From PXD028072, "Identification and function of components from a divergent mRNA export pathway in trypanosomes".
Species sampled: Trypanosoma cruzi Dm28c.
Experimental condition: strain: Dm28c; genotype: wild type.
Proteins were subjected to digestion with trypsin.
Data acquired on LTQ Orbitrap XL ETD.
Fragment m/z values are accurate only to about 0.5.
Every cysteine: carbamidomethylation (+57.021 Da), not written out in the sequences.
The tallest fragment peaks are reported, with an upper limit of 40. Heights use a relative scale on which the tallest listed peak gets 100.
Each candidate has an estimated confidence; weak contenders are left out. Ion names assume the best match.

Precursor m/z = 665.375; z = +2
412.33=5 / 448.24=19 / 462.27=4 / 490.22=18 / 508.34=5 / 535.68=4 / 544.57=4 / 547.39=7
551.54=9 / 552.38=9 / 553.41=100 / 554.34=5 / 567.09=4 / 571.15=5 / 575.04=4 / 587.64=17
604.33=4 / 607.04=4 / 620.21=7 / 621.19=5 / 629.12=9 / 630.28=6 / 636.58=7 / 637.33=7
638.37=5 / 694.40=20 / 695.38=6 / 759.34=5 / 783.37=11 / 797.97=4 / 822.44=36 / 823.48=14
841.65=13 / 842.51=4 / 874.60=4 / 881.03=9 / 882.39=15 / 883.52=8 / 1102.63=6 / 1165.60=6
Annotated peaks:
* 448.24 = y4
* 490.22 = b5-H2O
* 508.34 = b5
* 547.39 = y5
* 553.41 = y10++
* 694.40 = y6
* 695.38 = y6 isotope
* 783.37 = b7
* 822.44 = y7
* 823.48 = y7 isotope
* 882.39 = b8
* 883.52 = b8 isotope
* 1165.60 = b11-H2O
Possible peptides:
1. (-17.03)-QLPSVQFVSTIK (90%)
Formula: C62H100N14O18 | Intensity explained: 61% | Cleavages seen: 5 of 11 | Precursor neutral mass: 1328.735 Da